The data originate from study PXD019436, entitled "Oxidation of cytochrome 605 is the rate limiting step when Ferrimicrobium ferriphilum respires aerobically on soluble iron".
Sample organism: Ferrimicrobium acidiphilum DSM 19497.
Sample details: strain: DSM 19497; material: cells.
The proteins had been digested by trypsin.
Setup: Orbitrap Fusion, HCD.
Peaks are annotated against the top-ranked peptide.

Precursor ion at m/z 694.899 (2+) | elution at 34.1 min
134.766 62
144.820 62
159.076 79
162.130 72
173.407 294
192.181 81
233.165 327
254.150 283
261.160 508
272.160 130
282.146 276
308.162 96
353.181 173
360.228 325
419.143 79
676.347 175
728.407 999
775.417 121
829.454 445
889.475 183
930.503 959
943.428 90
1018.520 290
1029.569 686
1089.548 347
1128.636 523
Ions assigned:
728.41  y_7
829.45  y_8 +T
930.50  y_9 +T
1029.57  y_10 +V
1128.64  y_11 +V
261.16  b_2 +IF
360.23  b_3 +V
233.17  a_2
159.08  internal SA
Shortlist: {"IFVVTTPQSAAVR": "strong"}
PTMs: none; Explained intensity: 63%; Backbone bonds with an ion: 5 of 12; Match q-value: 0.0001; Protein's organism: Ferrimicrobium acidiphilum; Precursor neutral mass: 1387.783 Da; Specificity: one end was not made by the enzyme